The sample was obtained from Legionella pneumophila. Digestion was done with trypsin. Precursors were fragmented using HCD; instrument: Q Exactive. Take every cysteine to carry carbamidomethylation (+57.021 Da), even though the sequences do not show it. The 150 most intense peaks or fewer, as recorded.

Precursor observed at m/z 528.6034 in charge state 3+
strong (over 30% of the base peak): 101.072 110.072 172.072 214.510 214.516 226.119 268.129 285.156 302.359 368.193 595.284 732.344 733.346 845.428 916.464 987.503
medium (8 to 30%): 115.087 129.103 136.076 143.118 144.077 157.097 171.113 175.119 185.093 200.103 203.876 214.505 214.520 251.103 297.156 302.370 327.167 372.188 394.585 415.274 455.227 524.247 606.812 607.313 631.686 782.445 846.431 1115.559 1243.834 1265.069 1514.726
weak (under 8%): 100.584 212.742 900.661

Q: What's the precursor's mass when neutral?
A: The value is 1582.788 Da, the product of (m/z − 1.00728) and 3.

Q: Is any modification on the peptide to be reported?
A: No, there is none to report.

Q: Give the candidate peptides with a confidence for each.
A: NGLSPQAAIHAGYER (prob. 0.99)

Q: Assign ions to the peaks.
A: b2 172.072, b3 285.156, y6 732.344, y9 987.503, PQ internal 226.119, y7 845.428, H immonium 110.072, y8 916.464, y5 595.284, b3-NH3 268.129, PQAA internal 368.193, y6+i 733.346, Q immonium 101.072, y10 1115.559, y4 524.247, y1 175.119, a2 144.077, GL internal 171.113, Y immonium 136.076, y11^2 606.812, b4 372.188, y11^2+i 607.313, SP internal 185.093, SP-CO internal 157.097, y7+i 846.431, QA internal 200.103, PQA internal 297.156, GL-CO internal 143.118

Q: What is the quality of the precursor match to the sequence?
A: m/z (calc) = 528.6023; error = +2.0 ppm.

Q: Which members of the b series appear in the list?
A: b2, b3 and b4.

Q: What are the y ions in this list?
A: y1, y4, y5, y6, y7, y8, y9, y10 and y11.